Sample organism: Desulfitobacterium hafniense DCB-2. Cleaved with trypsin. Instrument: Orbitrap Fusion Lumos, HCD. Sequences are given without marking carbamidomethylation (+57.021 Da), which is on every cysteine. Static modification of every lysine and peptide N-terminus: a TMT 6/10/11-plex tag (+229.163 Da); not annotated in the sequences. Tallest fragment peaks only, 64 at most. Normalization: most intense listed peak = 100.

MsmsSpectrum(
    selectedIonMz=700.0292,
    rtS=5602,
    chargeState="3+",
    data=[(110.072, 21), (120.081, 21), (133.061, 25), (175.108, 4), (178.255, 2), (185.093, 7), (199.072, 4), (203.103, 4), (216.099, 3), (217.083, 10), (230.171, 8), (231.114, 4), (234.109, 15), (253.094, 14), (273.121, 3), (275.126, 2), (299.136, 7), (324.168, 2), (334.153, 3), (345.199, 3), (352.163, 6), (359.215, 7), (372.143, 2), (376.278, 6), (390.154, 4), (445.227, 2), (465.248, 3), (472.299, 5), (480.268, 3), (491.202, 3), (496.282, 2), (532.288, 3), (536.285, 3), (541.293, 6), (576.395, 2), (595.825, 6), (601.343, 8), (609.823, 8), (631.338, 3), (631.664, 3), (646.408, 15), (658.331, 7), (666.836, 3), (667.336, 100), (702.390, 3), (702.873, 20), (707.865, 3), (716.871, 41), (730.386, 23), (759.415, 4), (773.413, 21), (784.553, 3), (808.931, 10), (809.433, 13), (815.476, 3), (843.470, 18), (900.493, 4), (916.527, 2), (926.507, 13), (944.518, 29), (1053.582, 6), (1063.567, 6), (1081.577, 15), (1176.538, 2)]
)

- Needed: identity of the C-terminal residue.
  That is asparagine (N).

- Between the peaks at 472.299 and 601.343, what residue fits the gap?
  Subtraction gives 129.044, which matches the residue mass of glutamate (E) (129.043).

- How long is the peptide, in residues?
  16 residues long.

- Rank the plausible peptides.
  EIEEITHHDVLAFTTN, probability 99%

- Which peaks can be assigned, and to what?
  667.336 -> b9(2+) | 716.871 -> b10(2+) | 944.518 -> b6 | 133.061 -> y1 | 730.386 -> b4 | 110.072 -> imm H | 120.081 -> imm F | 773.413 -> b11(2+) | 843.470 -> b5 | 1081.577 -> b7 | 234.109 -> y2 | 253.094 -> internal HD | 926.507 -> b6-H2O | 809.433 -> b12(2+) 13C | 808.931 -> b12(2+) | 217.083 -> y2-NH3 | 609.823 -> b8(2+) | 601.343 -> b3 | 230.171 -> cleaved tag | 658.331 -> b9-H2O(2+) | 185.093 -> internal TT-H2O | 359.215 -> b1 | 352.163 -> internal HDV | 1053.582 -> a7 | 541.293 -> b7(2+) | 1063.567 -> b7-H2O | 472.299 -> b2 | 203.103 -> internal TT | 175.108 -> internal TT-CO | 390.154 -> internal HHD | 702.390 -> a4 | 491.202 -> internal THHD | 216.099 -> y2-H2O | 465.248 -> internal HDVL | 707.865 -> b10-H2O(2+) | 532.288 -> b7-H2O(2+) | 815.476 -> a5 | 916.527 -> a6 | 275.126 -> internal HH

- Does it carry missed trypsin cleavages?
  No, none.

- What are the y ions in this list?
  y1 and y2.